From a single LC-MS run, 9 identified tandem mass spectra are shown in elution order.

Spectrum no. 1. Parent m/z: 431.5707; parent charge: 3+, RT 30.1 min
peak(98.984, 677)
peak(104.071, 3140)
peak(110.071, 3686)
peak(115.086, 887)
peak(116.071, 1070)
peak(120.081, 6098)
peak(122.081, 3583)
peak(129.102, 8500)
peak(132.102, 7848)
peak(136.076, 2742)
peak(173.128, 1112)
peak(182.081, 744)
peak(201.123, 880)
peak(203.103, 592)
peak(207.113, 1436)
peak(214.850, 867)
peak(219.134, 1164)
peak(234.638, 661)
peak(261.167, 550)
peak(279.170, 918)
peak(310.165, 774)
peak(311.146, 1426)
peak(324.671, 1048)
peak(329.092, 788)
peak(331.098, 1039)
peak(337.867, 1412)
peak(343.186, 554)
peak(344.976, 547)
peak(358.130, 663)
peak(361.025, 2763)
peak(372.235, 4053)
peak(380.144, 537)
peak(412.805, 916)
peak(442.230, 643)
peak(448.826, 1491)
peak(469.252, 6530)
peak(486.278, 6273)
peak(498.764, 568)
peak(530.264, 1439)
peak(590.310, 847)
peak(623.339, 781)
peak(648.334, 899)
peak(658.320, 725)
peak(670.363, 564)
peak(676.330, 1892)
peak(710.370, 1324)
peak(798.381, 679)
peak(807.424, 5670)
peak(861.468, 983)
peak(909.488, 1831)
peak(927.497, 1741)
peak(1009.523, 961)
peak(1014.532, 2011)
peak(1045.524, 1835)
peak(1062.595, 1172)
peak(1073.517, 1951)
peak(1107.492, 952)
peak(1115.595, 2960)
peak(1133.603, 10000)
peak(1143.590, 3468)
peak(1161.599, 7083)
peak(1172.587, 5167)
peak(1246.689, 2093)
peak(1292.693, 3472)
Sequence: RSKNPSKESFL
Posterior probability: 99%
Other possibilities: none
Modified residues: none; Share of listed intensity explained: 52%
Fragment annotation: 120.081 is immonium F | 132.102 is y1 | 234.638 is b4-H2O^2 | 279.170 is y2 | 372.235 is b3 | 442.230 is internal PSKE | 469.252 is b4-NH3 | 486.278 is b4 | 498.764 is b9-H2O^2 | 623.339 is y5 | 670.363 is b6 | 676.330 is internal PSKESF | 710.370 is y6 | 807.424 is y7 | 909.488 is b8-H2O | 927.497 is b8 | 1014.532 is b9 | 1133.603 is a10 | 1143.590 is b10-H2O | 1161.599 is b10 | 1292.693 is parent

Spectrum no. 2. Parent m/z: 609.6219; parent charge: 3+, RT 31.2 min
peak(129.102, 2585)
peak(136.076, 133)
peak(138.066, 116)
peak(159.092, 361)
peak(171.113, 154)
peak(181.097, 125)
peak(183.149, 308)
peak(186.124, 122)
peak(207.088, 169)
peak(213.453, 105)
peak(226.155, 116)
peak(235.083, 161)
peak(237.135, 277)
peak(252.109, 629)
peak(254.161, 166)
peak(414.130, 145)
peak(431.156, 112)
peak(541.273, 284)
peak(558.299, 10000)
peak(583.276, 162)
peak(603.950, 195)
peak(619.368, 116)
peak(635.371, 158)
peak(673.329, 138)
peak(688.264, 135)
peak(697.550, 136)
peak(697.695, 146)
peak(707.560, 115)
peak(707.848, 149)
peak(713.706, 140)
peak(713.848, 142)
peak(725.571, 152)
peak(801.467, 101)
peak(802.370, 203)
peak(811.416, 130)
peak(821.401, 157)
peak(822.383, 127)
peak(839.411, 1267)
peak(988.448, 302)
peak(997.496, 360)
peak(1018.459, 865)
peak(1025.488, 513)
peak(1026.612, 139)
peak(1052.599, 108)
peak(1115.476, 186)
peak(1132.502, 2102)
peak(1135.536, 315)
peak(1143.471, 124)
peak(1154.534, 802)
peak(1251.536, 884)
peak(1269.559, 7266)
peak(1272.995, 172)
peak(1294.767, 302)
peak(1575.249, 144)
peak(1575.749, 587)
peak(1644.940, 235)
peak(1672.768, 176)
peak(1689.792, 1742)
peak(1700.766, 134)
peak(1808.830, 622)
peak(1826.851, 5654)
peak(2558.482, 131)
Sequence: HNTRTTQWEDPRTQG
Posterior probability: 90%
Other possibilities: none
Modified residues: none; Share of listed intensity explained: 72%
Fragment annotation: 159.092 is immonium W | 235.083 is b2-NH3 | 252.109 is b2 | 254.161 is internal PR | 431.156 is internal WED | 541.273 is y5-NH3 | 558.299 is y5 | 603.950 is parent-NH3^3 | 673.329 is y6 | 802.370 is y7 | 811.416 is a7 | 821.401 is b7-H2O | 822.383 is b7-NH3 | 839.411 is b7 | 988.448 is y8 | 997.496 is a8 | 1025.488 is b8 | 1154.534 is b9 | 1269.559 is b10 | 1575.749 is y13 | 1672.768 is y14-NH3 | 1689.792 is y14 | 1826.851 is parent

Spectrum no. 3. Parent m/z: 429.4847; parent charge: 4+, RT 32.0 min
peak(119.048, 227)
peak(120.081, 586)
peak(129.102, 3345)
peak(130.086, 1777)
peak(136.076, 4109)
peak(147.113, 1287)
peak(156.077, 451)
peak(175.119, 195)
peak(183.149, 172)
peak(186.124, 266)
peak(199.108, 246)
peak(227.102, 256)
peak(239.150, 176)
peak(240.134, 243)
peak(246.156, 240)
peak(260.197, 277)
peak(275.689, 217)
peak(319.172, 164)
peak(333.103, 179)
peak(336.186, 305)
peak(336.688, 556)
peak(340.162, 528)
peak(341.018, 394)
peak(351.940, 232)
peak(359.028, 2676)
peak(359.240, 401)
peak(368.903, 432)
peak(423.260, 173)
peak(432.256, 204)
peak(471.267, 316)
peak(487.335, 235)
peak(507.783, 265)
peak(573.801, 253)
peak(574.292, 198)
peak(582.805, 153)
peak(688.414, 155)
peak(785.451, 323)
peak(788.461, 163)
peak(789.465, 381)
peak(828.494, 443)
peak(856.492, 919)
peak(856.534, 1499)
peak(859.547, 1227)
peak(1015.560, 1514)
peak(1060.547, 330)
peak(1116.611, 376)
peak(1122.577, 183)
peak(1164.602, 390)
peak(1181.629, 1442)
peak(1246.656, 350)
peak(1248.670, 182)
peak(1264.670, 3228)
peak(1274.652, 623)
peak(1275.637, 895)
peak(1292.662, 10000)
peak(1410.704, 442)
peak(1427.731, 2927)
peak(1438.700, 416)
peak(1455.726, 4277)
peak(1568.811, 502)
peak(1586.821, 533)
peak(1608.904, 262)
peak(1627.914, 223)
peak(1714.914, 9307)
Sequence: RRLYRSMNSQYLK
Posterior probability: 90%
Other possibilities: none
Modified residues: none; Share of listed intensity explained: 68%
Fragment annotation: 129.102 is y1-H2O | 130.086 is y1-NH3 | 136.076 is immonium Y | 147.113 is y1 | 260.197 is y2 | 423.260 is y3 | 573.801 is b9-H2O^2 | 574.292 is b9-NH3^2 | 582.805 is b9^2 | 1060.547 is b8-NH3 | 1164.602 is b9 | 1264.670 is a10 | 1274.652 is b10-H2O | 1275.637 is b10-NH3 | 1292.662 is b10 | 1427.731 is a11 | 1438.700 is b11-NH3 | 1455.726 is b11 | 1568.811 is b12 | 1714.914 is parent

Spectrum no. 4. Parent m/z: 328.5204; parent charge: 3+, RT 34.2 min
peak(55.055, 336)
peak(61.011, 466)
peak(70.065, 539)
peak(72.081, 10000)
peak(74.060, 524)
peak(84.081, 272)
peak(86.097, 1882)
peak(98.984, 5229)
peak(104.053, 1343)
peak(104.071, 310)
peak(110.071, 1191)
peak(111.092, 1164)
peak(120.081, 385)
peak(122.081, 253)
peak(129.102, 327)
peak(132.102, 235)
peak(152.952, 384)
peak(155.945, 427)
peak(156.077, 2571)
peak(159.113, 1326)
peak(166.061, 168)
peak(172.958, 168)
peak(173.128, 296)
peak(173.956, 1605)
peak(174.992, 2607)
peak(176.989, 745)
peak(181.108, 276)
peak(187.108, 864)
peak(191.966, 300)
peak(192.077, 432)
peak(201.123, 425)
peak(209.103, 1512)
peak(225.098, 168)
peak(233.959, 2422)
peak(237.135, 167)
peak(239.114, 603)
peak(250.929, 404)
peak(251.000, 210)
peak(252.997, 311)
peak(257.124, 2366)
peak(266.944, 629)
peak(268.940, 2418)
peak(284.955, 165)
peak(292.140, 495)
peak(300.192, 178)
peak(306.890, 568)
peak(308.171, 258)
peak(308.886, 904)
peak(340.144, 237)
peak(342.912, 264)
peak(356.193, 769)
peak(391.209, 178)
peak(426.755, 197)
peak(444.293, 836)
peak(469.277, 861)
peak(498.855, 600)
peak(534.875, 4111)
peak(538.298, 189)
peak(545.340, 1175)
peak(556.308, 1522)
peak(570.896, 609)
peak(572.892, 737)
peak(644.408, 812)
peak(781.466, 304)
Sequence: MAHVTGRVL
Posterior probability: 99%
Other possibilities: none
Modified residues: none; Share of listed intensity explained: 30%
Fragment annotation: 72.081 is immonium V | 74.060 is immonium T | 86.097 is immonium L/I | 104.053 is immonium M | 110.071 is immonium H | 132.102 is y1 | 308.171 is internal AHV | 340.144 is b3 | 426.755 is y8^2 | 444.293 is y4 | 545.340 is y5 | 644.408 is y6 | 781.466 is y7

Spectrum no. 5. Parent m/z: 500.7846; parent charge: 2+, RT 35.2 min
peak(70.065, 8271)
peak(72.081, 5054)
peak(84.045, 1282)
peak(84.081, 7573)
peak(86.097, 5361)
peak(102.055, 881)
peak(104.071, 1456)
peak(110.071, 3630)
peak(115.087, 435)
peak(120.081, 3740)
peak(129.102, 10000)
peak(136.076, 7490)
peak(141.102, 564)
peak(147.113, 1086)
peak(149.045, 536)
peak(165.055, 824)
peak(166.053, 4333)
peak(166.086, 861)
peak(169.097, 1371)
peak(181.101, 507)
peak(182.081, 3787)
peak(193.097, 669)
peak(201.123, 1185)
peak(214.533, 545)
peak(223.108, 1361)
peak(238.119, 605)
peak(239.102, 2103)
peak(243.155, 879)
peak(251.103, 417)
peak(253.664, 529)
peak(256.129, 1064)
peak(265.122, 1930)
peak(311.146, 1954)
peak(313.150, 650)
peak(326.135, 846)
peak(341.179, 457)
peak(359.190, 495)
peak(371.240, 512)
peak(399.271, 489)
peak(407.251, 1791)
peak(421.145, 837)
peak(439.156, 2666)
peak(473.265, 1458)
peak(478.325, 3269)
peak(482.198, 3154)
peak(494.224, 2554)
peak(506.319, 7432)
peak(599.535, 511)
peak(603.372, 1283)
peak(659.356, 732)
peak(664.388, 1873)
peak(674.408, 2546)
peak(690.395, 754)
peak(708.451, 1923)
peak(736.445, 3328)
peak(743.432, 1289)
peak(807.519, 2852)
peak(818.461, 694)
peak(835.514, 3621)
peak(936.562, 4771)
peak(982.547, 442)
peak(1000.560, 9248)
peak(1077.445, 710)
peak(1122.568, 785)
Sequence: [-17.0265]-QAKGRIVVM[+15.9949]
Posterior probability: 85%
Other possibilities: none
Modified residues: cyclisation to pyroglutamate on the N-terminus and oxidation on M9; Share of listed intensity explained: 34%
Fragment annotation: 72.081 is immonium V | 84.045 is a1 | 84.081 is immonium K-NH3 | 86.097 is immonium L/I | 102.055 is y1-CH4SO | 166.053 is y1 | 201.123 is y2-CH4SO | 265.122 is y2 | 690.395 is y6 | 708.451 is a7 | 736.445 is b7 | 807.519 is a8 | 835.514 is b8 | 1000.560 is parent
Another precursor seems to contribute: RIHVPASGY/2 at m/z 500.27, with 182.081 is y1 | 239.102 is y2 | 326.135 is y3 | 407.251 is b3 | 494.224 is y5 | 506.319 is b4 | 603.372 is b5 | 674.408 is b6 | 818.461 is b8

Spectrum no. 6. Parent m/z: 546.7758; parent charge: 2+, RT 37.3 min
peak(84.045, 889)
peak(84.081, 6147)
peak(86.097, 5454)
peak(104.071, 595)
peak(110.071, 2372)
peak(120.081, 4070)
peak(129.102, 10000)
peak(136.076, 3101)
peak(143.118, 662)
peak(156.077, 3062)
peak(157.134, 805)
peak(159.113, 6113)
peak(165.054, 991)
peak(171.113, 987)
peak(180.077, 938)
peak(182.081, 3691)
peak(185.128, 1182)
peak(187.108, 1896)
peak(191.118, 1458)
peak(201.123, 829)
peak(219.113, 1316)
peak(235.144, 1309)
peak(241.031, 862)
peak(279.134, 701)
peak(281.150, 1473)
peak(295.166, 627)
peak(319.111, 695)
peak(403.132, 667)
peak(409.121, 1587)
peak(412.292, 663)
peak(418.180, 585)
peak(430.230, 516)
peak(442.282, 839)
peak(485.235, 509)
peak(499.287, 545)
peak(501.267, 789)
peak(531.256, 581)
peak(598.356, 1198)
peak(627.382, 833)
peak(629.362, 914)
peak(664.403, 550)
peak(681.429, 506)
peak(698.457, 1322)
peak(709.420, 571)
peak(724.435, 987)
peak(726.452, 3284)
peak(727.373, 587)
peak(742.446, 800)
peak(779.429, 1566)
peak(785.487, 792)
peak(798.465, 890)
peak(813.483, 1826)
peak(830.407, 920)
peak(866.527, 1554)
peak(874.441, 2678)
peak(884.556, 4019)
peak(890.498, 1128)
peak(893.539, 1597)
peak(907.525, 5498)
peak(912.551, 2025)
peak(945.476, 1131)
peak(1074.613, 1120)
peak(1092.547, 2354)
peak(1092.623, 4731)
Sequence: FAFNKTVEH
Posterior probability: 90%
Other possibilities: none
Modified residues: none; Share of listed intensity explained: 23%
Fragment annotation: 84.045 is immonium E-H2O | 84.081 is immonium K-NH3 | 110.071 is immonium H | 120.081 is immonium F | 156.077 is y1 | 191.118 is a2 | 219.113 is b2 | 485.235 is y4 | 727.373 is y6 | 874.441 is y7 | 945.476 is y8 | 1092.547 is parent
Another precursor seems to contribute: SVKDAKIAVY/2 at m/z 547.32, with 182.081 is y1 | 187.108 is b2 | 281.150 is y2 | 430.230 is b4 | 501.267 is b5 | 629.362 is b6 | 664.403 is y6 | 742.446 is b7 | 779.429 is y7 | 813.483 is b8 | 907.525 is y8 | 912.551 is b9

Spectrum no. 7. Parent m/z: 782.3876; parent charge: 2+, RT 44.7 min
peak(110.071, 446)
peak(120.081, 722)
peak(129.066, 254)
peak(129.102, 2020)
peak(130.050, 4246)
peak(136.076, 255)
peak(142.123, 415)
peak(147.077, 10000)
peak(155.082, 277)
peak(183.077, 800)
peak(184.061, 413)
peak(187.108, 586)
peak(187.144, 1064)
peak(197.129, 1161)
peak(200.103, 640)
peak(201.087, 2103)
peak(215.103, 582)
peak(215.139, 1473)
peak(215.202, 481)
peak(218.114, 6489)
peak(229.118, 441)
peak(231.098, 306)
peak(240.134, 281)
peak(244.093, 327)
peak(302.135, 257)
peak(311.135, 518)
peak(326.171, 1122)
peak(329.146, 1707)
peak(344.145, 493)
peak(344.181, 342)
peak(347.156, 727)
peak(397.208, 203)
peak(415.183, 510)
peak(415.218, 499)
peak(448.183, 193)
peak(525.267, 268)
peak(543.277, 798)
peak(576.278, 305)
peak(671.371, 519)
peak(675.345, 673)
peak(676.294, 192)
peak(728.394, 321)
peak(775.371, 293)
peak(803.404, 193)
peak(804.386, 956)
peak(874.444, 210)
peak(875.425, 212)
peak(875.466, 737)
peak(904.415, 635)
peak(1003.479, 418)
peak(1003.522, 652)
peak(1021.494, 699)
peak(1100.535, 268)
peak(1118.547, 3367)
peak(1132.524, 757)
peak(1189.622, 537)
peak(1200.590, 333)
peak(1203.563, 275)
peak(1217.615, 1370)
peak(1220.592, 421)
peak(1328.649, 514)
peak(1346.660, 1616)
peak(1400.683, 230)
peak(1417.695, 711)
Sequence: LTEAQKGFQDVEAQ
Posterior probability: 99%
Other possibilities: none
Modified residues: none; Share of listed intensity explained: 84%
Fragment annotation: 120.081 is immonium F | 129.066 is y1-H2O | 130.050 is y1-NH3 | 147.077 is y1 | 187.108 is internal DV-CO | 187.144 is a2 | 197.129 is b2-H2O | 200.103 is y2-H2O | 201.087 is y2-NH3 | 215.103 is internal DV | 215.139 is b2 | 218.114 is y2 | 229.118 is internal VE | 231.098 is internal TE | 244.093 is internal QD | 302.135 is internal TEA | 326.171 is b3-H2O | 329.146 is y3-H2O | 344.145 is internal DVE | 344.181 is b3 | 347.156 is y3 | 397.208 is b4-H2O | 415.183 is internal DVEA | 415.218 is b4 | 448.183 is internal GFQD | 525.267 is b5-H2O | 543.277 is b5 | 671.371 is b6 | 728.394 is b7 | 875.466 is b8 | 1003.479 is y9-H2O | 1003.522 is b9 | 1021.494 is y9 | 1100.535 is b10-H2O | 1118.547 is b10 | 1132.524 is y10-NH3 | 1189.622 is a11 | 1200.590 is b11-NH3 | 1203.563 is y11-NH3 | 1217.615 is b11 | 1220.592 is y11 | 1328.649 is b12-H2O | 1346.660 is b12 | 1417.695 is b13

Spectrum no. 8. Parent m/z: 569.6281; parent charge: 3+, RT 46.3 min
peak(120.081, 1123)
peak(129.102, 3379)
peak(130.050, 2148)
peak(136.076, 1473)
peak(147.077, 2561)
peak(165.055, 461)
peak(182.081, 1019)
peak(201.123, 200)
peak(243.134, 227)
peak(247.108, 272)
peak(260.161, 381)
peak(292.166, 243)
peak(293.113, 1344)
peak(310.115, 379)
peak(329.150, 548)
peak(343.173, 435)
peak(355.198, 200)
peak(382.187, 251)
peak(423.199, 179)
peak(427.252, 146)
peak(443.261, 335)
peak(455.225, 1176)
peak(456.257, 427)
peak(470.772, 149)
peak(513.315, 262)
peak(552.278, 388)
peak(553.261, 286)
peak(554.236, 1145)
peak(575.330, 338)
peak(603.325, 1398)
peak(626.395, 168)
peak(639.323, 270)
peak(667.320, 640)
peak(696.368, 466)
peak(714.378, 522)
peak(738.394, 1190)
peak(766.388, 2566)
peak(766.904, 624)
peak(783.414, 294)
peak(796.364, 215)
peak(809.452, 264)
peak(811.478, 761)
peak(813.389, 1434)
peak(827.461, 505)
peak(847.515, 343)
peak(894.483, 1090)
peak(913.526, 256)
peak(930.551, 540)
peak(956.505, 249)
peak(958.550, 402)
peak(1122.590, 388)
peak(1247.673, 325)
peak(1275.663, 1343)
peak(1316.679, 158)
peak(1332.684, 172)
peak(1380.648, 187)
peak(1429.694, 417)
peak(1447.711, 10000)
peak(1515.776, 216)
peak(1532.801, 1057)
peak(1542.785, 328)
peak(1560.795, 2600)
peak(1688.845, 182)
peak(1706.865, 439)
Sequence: ARDIFYKPFHGDIQ
Posterior probability: 99%
Other possibilities: none
Modified residues: none; Share of listed intensity explained: 68%
Fragment annotation: 120.081 is immonium F | 130.050 is y1-NH3 | 136.076 is immonium Y | 147.077 is y1 | 243.134 is y2-NH3 | 260.161 is y2 | 292.166 is internal YK | 310.115 is internal HGD | 343.173 is b3 | 382.187 is internal PFH | 423.199 is internal HGDI | 456.257 is b4 | 554.236 is internal PFHGD | 575.330 is a5 | 603.325 is b5 | 667.320 is internal PFHGDI | 738.394 is a6 | 766.388 is b6 | 796.364 is y7-NH3 | 813.389 is y7 | 894.483 is b7 | 1247.673 is a10 | 1275.663 is b10 | 1332.684 is b11 | 1429.694 is b12-H2O | 1447.711 is b12 | 1532.801 is a13 | 1542.785 is b13-H2O | 1560.795 is b13 | 1706.865 is parent
Another precursor seems to contribute: RIKDLGQFY/2 at m/z 570.31, with 182.081 is y1 | 329.150 is y2 | 513.315 is b4 | 626.395 is b5 | 811.478 is b7 | 958.550 is b8

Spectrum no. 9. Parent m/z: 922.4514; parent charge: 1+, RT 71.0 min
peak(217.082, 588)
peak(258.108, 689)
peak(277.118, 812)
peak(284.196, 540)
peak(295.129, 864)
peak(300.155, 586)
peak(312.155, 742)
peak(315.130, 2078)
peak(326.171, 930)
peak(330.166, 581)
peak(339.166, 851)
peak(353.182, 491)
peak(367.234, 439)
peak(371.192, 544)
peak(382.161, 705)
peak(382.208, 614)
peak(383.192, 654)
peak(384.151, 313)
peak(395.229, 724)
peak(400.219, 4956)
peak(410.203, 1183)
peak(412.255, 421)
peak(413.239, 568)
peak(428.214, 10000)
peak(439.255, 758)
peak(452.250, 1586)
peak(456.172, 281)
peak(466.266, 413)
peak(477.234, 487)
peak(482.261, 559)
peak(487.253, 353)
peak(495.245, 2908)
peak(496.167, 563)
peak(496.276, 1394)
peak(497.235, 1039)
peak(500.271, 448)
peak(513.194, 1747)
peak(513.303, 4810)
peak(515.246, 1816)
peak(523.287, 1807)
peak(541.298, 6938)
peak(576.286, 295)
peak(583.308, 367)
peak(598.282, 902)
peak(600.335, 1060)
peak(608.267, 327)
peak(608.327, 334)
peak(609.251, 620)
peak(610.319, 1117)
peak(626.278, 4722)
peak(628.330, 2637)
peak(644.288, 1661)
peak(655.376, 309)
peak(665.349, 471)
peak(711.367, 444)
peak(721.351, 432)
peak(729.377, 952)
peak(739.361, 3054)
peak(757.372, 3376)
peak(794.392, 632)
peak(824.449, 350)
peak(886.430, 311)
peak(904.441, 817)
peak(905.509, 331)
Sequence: GAEGIISEF
Posterior probability: 99%
Other possibilities: none
Modified residues: none; Share of listed intensity explained: 67%
Fragment annotation: 217.082 is internal SE | 258.108 is b3 | 277.118 is y2-H2O | 284.196 is internal GII | 295.129 is y2 | 300.155 is internal EGI | 312.155 is internal ISE-H2O | 315.130 is b4 | 330.166 is internal ISE | 371.192 is internal AEGI | 382.161 is y3 | 400.219 is a5 | 410.203 is b5-H2O | 413.239 is internal EGII | 428.214 is b5 | 477.234 is y4-H2O | 495.245 is y4 | 513.303 is a6 | 523.287 is b6-H2O | 541.298 is b6 | 600.335 is a7 | 608.327 is y5 | 610.319 is b7-H2O | 628.330 is b7 | 665.349 is y6 | 729.377 is a8 | 739.361 is b8-H2O | 757.372 is b8 | 794.392 is y7 | 904.441 is parent-H2O

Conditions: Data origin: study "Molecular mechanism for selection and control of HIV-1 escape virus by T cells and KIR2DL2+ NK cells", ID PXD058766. Organisms in this study: Homo sapiens and Human immunodeficiency virus 1. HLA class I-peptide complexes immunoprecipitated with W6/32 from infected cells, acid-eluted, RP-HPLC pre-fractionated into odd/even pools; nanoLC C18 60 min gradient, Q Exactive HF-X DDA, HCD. Experimental condition: strain: CD4.221-C*12:02; material: B lymphoblastoid cells; treatment: HIV-1 NL4-3 PolV472A infection; genotype: virus Pol V472A mutant; time: 3 days post infection; extract: HLA class I peptides (W6/32 immunoprecipitation); fraction: odd fraction pool. Digestion: none; peptides measured without protease treatment.